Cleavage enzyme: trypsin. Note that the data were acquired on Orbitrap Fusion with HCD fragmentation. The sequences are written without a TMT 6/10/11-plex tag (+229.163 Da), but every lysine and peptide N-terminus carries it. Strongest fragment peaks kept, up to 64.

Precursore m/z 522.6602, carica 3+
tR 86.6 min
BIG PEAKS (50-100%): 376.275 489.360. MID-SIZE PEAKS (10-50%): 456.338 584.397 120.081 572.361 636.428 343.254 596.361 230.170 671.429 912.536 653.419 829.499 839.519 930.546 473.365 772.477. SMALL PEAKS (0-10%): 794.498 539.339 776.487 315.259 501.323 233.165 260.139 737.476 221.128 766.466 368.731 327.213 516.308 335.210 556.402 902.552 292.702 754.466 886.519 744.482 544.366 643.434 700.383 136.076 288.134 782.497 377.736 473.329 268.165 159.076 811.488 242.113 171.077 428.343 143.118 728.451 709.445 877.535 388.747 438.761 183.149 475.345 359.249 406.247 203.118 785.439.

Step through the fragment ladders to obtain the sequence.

The 3+ precursor at m/z 522.6602 corresponds to a neutral mass of 1564.959 Da.

The y series goes from the C-terminus, and its starting value is water plus a proton (19.018):
y1 376.275: +357.257 = K(+229.16)
y2 489.360: +113.085 = L/I
y3 636.428: +147.068 = F
y4 737.476: +101.048 = T
y5 794.498: +57.022 = G
The last y ion falls 771.47 short of MH+, which corresponds to a gap, not read here

b ions: N-terminus first, starting mass one proton (1.007):
b1 343.254: +342.247 = L/I with the terminal +229.16
b2 456.338: +113.084 = L/I
b3 584.397: +128.059 = Q
b4 671.429: +87.032 = S
b5 772.477: +101.048 = T
b6 829.499: +57.022 = G
b7 930.546: +101.047 = T
Between the last b ion and the whole peptide (MH+ - H2O): 617.41 = a gap, not read here

ILQSTGTFIK matches; calculated mass 1564.959 Da. The masses do not tell L from I, so that choice is not read from the ladders.

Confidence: very high
Annotation: 376.275 -> y1, 489.360 -> y2, 456.338 -> b2, 584.397 -> b3, 120.081 -> imm F, 636.428 -> y3, 343.254 -> b1, 230.170 -> cleaved tag, 671.429 -> b4, 912.536 -> b7-H2O, 653.419 -> b4-H2O, 829.499 -> b6, 930.546 -> b7, 772.477 -> b5, 794.498 -> y5, 776.487 -> y5-H2O, 315.259 -> a1, 737.476 -> y4, 556.402 -> a3, 902.552 -> a7, 754.466 -> b5-H2O, 744.482 -> a5, 643.434 -> a4, 159.076 -> int TG, 811.488 -> b6-H2O, 428.343 -> a2, 877.535 -> y6-H2O, 388.747 -> y5-H2O++, 359.249 -> y1-NH3